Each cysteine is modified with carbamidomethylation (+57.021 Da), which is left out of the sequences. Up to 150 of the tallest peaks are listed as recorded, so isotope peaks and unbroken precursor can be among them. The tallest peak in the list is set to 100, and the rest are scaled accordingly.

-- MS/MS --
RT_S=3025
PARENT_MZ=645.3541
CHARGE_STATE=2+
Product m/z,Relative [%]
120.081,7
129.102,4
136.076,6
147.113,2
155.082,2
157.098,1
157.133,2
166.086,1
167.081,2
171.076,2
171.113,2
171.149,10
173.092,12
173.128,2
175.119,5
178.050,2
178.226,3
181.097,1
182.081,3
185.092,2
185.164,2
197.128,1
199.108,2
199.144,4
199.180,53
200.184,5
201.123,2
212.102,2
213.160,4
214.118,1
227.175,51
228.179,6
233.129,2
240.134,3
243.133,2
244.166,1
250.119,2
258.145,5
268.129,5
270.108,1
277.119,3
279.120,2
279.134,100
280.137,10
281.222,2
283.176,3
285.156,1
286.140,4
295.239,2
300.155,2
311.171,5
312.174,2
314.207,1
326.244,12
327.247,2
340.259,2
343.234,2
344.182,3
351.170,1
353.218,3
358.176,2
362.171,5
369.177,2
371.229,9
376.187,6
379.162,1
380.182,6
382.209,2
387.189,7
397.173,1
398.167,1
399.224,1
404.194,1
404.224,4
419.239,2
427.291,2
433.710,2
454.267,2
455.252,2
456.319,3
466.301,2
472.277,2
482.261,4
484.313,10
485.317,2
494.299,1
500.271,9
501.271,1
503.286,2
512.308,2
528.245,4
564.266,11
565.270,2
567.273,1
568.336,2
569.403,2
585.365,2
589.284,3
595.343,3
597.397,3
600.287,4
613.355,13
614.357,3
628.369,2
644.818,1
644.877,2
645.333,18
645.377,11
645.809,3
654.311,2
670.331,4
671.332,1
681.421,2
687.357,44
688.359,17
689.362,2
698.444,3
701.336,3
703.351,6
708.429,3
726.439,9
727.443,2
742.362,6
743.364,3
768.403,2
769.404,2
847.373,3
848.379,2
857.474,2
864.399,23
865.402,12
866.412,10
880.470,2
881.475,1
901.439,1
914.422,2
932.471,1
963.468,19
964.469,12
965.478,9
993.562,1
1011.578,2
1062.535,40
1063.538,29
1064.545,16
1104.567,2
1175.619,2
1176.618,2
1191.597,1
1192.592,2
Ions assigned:
y1 +Y: 182.08
y2 +P: 279.13
y3 +T: 380.18
y5 +PS: 564.27
y11: 1176.62
b2 +IL: 227.18
b3 +I: 340.26
b4 +S: 427.29
b5 +G: 484.31
b6 +L: 597.40
b7 +E: 726.44
b10 +PST: 1011.58
y3-H2O: 362.17
b5-H2O: 466.30
b7-H2O: 708.43
b10-H2O: 993.56
a2: 199.18
a5: 456.32
a6: 569.40
a7: 698.44
int. PS-CO: 157.10
int. PS-H2O: 167.08
int. GL: 171.11
int. IS-CO: 173.13
int. TP-H2O: 181.10
int. PS: 185.09
int. TP: 199.11
int. IS: 201.12
int. ISG-H2O: 240.13
int. LE: 243.13
int. ISG: 258.15
int. PST-H2O: 268.13
int. PST: 286.14
int. GLE: 300.16
int. LIS: 314.21
int. LISG: 371.23
int. SGLE: 387.19
Imm-Y: 136.08
a2 isotope: 200.18
b2 isotope: 228.18
y2 isotope: 280.14
b5 isotope: 485.32
y5 isotope: 565.27
b7 isotope: 727.44
Proposed peptide: ILISGLEPSTPY
Match confidence: 99%
Mods: none; Molecular formula: C60H96N12O19; Precursor mass error: +1.7 ppm; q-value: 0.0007; Precursor neutral mass: 1288.694 Da; Order not shown by the fragments: P8-S9

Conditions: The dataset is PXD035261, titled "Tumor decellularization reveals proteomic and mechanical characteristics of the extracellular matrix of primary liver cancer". The sample analysed here came from Homo sapiens. Proteins were proteolysed with trypsin. How were the spectra acquired? On Orbitrap Fusion Lumos, using HCD.